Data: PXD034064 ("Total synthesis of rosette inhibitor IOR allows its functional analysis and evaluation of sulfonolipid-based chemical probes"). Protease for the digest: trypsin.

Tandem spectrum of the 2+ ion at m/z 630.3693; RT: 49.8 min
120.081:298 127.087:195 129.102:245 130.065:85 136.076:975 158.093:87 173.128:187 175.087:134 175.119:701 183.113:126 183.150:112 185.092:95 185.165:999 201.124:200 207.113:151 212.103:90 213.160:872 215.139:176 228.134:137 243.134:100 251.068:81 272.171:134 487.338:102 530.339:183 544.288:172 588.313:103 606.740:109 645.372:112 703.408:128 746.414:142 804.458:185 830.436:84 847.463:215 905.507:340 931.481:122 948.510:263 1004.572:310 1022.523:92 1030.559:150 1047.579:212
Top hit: LVVTTTDAK[Carbamyl]LR
Certainty: very likely, 85%
Also possible: nothing close
Modifications: carbamylation on K9; Error: -0.4 ppm; Species: Salpingoeca rosetta; Residues whose order the peaks leave open: L1-V2, A8-L10
Labelled peaks:
- 175.119: y1
- 530.339: y4
- 645.372: y5
- 746.414: y6
- 847.463: y7
- 948.510: y8
- 1047.579: y9
- 213.160: b2
- 158.093: y1-NH3
- 830.436: y7-NH3
- 931.481: y8-NH3
- 1030.559: y9-NH3
- 185.165: a2
- 173.128: internal VT-CO
- 183.113: internal VT-H2O
- 201.124: internal VT